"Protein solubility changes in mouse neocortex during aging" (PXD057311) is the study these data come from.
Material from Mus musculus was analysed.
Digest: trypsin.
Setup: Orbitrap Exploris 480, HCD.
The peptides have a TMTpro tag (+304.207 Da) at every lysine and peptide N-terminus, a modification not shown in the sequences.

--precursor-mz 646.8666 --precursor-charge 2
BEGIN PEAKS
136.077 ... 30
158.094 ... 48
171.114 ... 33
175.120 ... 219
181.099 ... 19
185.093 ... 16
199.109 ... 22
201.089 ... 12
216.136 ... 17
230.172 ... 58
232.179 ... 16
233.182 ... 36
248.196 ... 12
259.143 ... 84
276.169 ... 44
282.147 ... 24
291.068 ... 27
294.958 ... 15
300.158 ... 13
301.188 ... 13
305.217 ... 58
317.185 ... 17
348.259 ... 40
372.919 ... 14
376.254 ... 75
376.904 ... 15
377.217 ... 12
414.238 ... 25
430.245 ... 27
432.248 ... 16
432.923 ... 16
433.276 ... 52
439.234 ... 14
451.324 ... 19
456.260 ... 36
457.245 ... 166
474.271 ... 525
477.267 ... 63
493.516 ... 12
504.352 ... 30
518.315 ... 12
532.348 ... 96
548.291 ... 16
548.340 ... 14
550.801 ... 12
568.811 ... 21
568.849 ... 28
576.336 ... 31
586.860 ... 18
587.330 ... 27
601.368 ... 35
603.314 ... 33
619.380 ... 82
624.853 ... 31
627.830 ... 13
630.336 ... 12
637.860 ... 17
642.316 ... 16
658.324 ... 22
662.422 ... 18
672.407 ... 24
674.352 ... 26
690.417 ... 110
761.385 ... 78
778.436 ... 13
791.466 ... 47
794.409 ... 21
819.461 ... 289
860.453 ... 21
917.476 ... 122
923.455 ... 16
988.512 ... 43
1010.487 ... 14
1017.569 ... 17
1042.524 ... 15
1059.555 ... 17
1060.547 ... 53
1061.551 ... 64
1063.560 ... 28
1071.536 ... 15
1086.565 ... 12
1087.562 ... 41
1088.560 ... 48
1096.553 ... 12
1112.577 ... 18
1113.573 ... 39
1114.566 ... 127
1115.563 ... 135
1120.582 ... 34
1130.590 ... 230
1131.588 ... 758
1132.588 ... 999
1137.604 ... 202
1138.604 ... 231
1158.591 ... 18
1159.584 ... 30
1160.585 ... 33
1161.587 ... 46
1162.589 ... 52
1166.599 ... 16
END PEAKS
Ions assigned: 158.094 y_1-NH3; 175.120 y_1; 259.143 y_2-NH3; 276.169 y_2; 282.147 int. PTT-H2O; 300.158 int. PTT; 305.217 whole tag; 348.259 a_1; 376.254 b_1; 377.217 y_3; 433.276 b_2; 456.260 y_4-H2O; 457.245 y_4-NH3; 474.271 y_4; 504.352 a_3; 532.348 b_3; 601.368 b_4-H2O; 603.314 y_5; 619.380 b_4; 637.860 precursor-H2O(2+); 662.422 a_5; 672.407 b_5-H2O; 674.352 y_6; 690.417 b_5; 761.385 y_7; 791.466 a_6; 819.461 b_6; 860.453 y_8; 917.476 y_9; 1017.569 b_8
Possible sequences:
* AGVSAEPTTR: 0.99
Elemental formula: C48[13C]7H94N14[15N]2O19; Theoretical neutral mass: 1291.7057 Da; Explained intensity: 37%; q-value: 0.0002; Source protein: cGMP-dependent protein kinase 2 (Prkg2, Q61410); Position in protein: 123-132; Organism: Mus musculus; Order not fixed by the main ion series: none